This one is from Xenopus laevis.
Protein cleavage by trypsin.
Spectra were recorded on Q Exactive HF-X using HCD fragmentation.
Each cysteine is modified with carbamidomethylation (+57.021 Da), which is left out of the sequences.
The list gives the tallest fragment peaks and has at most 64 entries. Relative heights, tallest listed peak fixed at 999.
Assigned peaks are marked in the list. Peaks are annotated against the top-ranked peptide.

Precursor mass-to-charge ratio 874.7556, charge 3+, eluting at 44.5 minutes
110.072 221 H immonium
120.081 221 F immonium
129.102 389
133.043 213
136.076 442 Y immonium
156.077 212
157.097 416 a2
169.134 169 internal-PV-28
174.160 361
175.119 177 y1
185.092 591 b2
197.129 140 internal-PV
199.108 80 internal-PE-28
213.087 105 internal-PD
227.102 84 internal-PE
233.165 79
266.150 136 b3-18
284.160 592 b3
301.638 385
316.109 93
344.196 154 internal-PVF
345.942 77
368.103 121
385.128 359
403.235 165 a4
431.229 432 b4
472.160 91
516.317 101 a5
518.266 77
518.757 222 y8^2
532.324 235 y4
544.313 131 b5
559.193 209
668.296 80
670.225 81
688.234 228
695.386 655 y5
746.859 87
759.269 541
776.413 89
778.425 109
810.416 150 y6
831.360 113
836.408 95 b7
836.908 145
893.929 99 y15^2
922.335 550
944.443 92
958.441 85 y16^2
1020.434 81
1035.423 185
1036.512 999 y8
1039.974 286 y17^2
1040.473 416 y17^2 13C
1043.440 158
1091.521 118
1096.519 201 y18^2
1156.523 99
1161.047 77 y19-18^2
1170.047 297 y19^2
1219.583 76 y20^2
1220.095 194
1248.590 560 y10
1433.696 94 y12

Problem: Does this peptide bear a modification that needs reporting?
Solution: Nope.

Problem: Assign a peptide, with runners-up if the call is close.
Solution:
  SPVFIYEDHTGKPDPEDYPIFR, 99%